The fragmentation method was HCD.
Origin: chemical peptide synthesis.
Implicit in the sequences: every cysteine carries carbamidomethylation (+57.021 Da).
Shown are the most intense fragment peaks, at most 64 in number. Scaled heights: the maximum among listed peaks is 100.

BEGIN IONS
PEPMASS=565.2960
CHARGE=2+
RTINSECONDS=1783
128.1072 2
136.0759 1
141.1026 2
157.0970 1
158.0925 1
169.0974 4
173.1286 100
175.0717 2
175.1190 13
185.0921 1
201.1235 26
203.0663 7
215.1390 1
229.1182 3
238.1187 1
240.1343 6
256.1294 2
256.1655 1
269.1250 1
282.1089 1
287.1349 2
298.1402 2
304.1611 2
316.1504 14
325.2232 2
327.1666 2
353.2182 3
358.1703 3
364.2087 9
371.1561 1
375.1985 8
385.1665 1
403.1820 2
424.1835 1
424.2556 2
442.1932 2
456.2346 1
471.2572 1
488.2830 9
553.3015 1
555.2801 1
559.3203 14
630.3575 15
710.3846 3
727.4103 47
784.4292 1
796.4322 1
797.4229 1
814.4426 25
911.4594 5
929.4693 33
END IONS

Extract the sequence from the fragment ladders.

From precursor m/z 565.2960 and charge 2+, the neutral mass comes to 1128.577 Da.

y fragments, read from the C-terminus, starting with one water and one proton (19.018):
y1 175.1190: +156.1012 = R
y2 304.1611: +129.0421 = E
y3 375.1985: +71.0374 = A
y4 488.2830: +113.0845 = L/I
y5 559.3203: +71.0373 = A
y6 630.3575: +71.0372 = A
y7 727.4103: +97.0528 = P
y8 814.4426: +87.0323 = S
y9 929.4693: +115.0267 = D
Delta (MH+ - last y): 200.12 = a gap that may be L/I + S, or T + V (this step gives no order)

From a start of one proton (1.007), the b ions read from the N-terminal end:
b2 201.1235: +200.1162 = a gap that may be L/I + S, or T + V (this step gives no order)
b3 316.1504: +115.0269 = D
b4 403.1820: +87.0316 = S

Result: <gap 200.1162>DSPAALAER, incomplete where a mass is shown. L is written for L/I.

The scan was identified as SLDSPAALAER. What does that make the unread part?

Gap 200.1162 -> SL (200.116)
Calculated mass 1128.578 Da; observed 1128.577 Da.

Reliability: 0.99
What each peak is: internal-PA-CO (141.1026) | internal-SP-CO (157.0970) | y1-NH3 (158.0925) | internal-PA (169.0974) | a2 (173.1286) | internal-DS-CO (175.0717) | y1 (175.1190) | internal-SP (185.0921) | b2 (201.1235) | internal-DS (203.0663) | internal-LD (229.1182) | internal-SPA-H2O (238.1187) | internal-PAA (240.1343) | internal-SPA (256.1294) | internal-AAL (256.1655) | y2-NH3 (287.1349) | b3-H2O (298.1402) | y2 (304.1611) | b3 (316.1504) | internal-SPAA (327.1666) | internal-PAAL (353.2182) | y3-NH3 (358.1703) | y7++ (364.2087) | internal-DSPA (371.1561) | y3 (375.1985) | b4 (403.1820) | internal-PAALA (424.2556) | y9-H2O++ (456.2346) | y4-NH3 (471.2572) | y4 (488.2830) | internal-PAALAE (553.3015) | y5 (559.3203) | y6 (630.3575) | y7-NH3 (710.3846) | y7 (727.4103) | y8-H2O (796.4322) | y8-NH3 (797.4229) | y8 (814.4426) | y9-H2O (911.4594) | y9 (929.4693)